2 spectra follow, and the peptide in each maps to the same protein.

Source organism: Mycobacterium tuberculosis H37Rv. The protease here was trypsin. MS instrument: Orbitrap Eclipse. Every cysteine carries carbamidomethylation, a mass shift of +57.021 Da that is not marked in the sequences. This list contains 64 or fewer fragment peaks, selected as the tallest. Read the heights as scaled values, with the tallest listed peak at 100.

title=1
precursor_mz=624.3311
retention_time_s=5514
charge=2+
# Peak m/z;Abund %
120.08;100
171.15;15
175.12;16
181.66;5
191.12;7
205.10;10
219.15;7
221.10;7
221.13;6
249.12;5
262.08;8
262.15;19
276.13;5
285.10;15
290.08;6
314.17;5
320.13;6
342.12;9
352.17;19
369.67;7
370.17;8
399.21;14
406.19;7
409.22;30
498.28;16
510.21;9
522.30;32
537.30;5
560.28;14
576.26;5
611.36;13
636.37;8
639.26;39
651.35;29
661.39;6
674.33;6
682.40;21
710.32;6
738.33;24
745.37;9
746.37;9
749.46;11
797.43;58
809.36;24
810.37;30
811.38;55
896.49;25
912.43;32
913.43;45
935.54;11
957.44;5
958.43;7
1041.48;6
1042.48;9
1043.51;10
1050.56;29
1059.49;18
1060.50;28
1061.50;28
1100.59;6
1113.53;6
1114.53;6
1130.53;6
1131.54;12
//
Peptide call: FGFVDALVHSR [99%]
Ions assigned: 175.12 is y1; 262.15 is y2; 399.21 is y3; 498.28 is y4; 611.36 is y5; 682.40 is y6; 797.43 is y7; 896.49 is y8; 1100.59 is y10; 205.10 is b2; 352.17 is b3; 120.08 is imm(F)
Probably co-isolated: M[Oxidation]HGPAEVAFTCELFSR (3+, m/z 623.29): 285.10 is b2; 342.12 is b3; 409.22 is y3; 510.21 is b5; 522.30 is y4; 639.26 is b6; 651.35 is y5; 738.33 is b7; 809.36 is b8; 811.38 is y6; 912.43 is y7; 1059.49 is y8; 1130.53 is y9

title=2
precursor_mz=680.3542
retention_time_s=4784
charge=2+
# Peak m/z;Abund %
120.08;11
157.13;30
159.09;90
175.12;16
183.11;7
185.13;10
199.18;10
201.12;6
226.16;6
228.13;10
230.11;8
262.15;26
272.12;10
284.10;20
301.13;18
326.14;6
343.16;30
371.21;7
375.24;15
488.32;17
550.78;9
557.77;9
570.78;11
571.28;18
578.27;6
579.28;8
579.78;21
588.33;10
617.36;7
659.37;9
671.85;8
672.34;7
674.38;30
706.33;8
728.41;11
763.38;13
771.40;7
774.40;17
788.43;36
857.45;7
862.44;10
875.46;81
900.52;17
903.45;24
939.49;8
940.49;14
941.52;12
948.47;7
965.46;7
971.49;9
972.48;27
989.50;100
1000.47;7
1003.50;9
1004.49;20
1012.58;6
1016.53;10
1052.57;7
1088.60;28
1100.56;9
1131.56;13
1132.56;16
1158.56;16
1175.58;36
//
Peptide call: ALWNSNGELISR [99%]
Ions assigned: 175.12 is y1; 262.15 is y2; 375.24 is y3; 488.32 is y4; 617.36 is y5; 674.38 is y6; 788.43 is y7; 875.46 is y8; 989.50 is y9; 1175.58 is y10; 185.13 is b2; 371.21 is b3; 771.40 is y7-NH3; 857.45 is y8-H2O; 971.49 is y9-H2O; 972.48 is y9-NH3; 1158.56 is y10-NH3; 579.28 is y10-H2O 2+; 579.78 is y10-NH3 2+; 157.13 is a2; 183.11 is int(IS-H2O); 201.12 is int(IS); 301.13 is int(WN); 159.09 is imm(W)

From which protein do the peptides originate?
Phthiodiolone/phenolphthiodiolone dimycocerosates ketoreductase (Rv2951c, P9WIB7).

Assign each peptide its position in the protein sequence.
FGFVDALVHSR (6-16), ALWNSNGELISR (156-167).

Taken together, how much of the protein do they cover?
Covered residues: 23/381 (6%).